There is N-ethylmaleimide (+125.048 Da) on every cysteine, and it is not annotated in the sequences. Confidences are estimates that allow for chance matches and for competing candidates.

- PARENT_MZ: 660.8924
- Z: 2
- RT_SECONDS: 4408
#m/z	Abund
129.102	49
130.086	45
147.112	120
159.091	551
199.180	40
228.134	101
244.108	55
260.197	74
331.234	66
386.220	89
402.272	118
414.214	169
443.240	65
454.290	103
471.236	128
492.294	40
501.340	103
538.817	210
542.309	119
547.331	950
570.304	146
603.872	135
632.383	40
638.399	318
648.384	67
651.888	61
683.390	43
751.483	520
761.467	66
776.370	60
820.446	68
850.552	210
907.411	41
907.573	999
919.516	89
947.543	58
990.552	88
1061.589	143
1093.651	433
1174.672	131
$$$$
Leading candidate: GGIWGVIHVAALK 0.99
Modified residues: none | Theoretical neutral mass: 1319.7714 Da | Precursor mass error: -0.9 ppm | Explained intensity: 95% | Bonds covered: 12 of 12 | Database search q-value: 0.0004 | Order not fixed by the main ion series: none
Annotated peaks: {"907.573": "y9", "547.331": "y10++", "159.091": "imm(W)", "751.483": "y7", "1093.651": "y10", "638.399": "y6", "850.552": "y8", "538.817": "y10-NH3++", "414.214": "b4", "570.304": "b6", "1061.589": "b11", "603.872": "y11++", "1174.672": "b12", "471.236": "b5", "147.112": "y1", "542.309": "a6", "402.272": "y4", "454.290": "y9++", "501.340": "y5", "228.134": "b3", "386.220": "a4", "919.516": "b9", "990.552": "b10", "260.197": "y2", "820.446": "b8", "331.234": "y3", "443.240": "a5", "651.888": "parent-H2O++", "244.108": "int WG", "129.102": "y1-H2O", "130.086": "y1-NH3", "683.390": "b7", "632.383": "y12++"}

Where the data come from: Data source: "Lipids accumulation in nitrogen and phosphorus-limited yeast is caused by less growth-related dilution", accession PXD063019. Organisms in this study: Yarrowia lipolytica and Rhodotorula toruloides. Recorded for this sample: strain: IFO0880; material: cells; method: label-free data-dependent acquisition, Orbitrap Fusion Lumos. Proteins were cut into peptides with trypsin. Fragmentation used: HCD.